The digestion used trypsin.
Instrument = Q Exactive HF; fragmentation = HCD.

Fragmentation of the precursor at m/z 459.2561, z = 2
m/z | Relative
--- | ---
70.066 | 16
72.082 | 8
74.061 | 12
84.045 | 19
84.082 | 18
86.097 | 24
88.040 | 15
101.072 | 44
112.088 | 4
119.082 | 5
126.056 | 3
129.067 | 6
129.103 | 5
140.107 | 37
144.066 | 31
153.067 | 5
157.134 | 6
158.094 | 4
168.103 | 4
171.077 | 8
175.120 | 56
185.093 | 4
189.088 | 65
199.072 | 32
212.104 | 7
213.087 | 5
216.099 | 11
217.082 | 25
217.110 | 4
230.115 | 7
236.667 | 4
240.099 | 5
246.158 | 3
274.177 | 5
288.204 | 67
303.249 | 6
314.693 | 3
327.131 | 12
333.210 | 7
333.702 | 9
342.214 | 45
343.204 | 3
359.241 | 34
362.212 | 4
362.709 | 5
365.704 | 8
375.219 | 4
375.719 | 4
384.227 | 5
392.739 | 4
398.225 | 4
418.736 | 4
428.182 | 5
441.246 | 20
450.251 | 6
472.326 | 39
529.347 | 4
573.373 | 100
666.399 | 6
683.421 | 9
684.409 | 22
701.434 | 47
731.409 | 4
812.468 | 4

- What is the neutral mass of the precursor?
  First m/z − 1.00728, then × 2: 916.498 Da.

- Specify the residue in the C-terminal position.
  Arginine (R)

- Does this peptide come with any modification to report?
  Yes. Reportable: propionylation on K6.

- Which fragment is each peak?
  175.120 y1 | 359.241 y2 | 472.326 y3 | 573.373 y4 | 701.434 y5 | 217.082 b2 | 158.094 y1-NH3 | 342.214 y2-NH3 | 683.421 y5-H2O | 684.409 y5-NH3 | 392.739 y6-H2O 2+ | 199.072 b2-H2O | 327.131 b3-H2O | 428.182 b4-H2O | 88.040 a1 | 189.088 a2 | 450.251 precursor-H2O 2+ | 212.104 internal TQ-H2O | 230.115 internal TQ | 74.061 imm T | 84.045 imm Q-NH3 | 86.097 imm L/I | 101.072 imm Q | 112.088 imm R-NH3

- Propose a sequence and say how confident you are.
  {"DTQTLK[Propionyl]R": 0.90}

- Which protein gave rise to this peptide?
  N-acetyltaurine hydrolase (PTER, Q96BW5), residues 106 to 112.

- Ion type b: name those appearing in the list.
  b2.

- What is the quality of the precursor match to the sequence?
  The m/z should be 459.2562 in theory, so the error is -0.2 ppm.

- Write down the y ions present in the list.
  y1, y2, y3, y4 and y5.